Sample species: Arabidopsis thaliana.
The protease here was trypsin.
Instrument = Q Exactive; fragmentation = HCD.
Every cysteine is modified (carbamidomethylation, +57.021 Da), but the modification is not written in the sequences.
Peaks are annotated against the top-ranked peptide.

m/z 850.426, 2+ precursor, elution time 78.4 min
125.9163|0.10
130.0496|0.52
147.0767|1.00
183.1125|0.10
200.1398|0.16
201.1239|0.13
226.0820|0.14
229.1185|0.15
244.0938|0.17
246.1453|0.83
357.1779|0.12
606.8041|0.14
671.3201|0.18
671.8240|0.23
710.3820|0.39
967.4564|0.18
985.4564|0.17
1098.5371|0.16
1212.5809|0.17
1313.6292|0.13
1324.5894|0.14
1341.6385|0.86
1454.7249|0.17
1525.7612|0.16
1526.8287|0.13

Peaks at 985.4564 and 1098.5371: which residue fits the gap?
Taking the difference yields 113.0807, in agreement with leucine or isoleucine (L/I), residue mass 113.0841.

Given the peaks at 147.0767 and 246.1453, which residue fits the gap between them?
Here the gap is 99.0686, a match for valine (V) with its residue mass of 99.0684.

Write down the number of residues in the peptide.
Residues: 14.

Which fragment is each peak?
130.05 is y(1)-NH3 | 147.08 is y(1) | 201.12 is a(2) | 226.08 is int NE-H2O | 229.12 is b(2) | 244.09 is int NE | 246.15 is y(2) | 357.18 is int LNE | 606.80 is b(10)(2+) | 671.32 is b(11)(2+) | 671.82 is b(11)(2+) isotope | 967.46 is b(8)-H2O | 985.46 is b(8) | 1098.54 is b(9) | 1212.58 is b(10) | 1313.63 is a(11) | 1324.59 is b(11)-NH3 | 1341.64 is b(11) | 1454.72 is b(12)

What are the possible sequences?
EVLQREDDLNEIVQ (very high, 99%)

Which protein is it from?
V-type proton ATPase catalytic subunit A (VHA-A, O23654), residues 484 to 497; the same sequence is also encoded elsewhere (other genes: 1).

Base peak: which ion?
The annotation at m/z 147.0767 is y(1), which stands for the last residue (Q), charge 1+.